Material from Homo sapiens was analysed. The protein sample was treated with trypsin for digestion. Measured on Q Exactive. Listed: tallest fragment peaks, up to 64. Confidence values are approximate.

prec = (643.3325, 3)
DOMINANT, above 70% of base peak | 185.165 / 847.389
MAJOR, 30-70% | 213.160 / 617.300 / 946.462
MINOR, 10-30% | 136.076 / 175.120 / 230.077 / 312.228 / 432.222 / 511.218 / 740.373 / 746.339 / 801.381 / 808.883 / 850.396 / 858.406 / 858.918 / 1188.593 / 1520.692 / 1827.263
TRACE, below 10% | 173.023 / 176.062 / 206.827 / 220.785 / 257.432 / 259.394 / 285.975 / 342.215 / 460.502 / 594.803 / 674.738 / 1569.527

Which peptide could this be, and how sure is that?
1) VLVNDAQK[GG]VTEGQQER - 99%

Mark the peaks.
847.389,y7
185.165,a2
213.160,b2
617.300,y5
946.462,y8
746.339,y6
1188.593,y9
858.406,y14^2
808.883,y13^2
175.120,y1
432.222,y3
312.228,b3
230.077,ND internal
740.373,b13-NH3^2
594.803,y9^2
342.215,K[GG]V internal

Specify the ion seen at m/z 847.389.
m/z 847.389, ion y7, the last 7 residues (TEGQQER), charge 1+.

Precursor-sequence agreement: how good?
m/z (calc) = 643.3326; error = -0.1 ppm.

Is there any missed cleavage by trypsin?
Zero missed sites.

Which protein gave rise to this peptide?
Transcription intermediary factor 1-beta (TRIM28, Q13263), residues 312 to 327.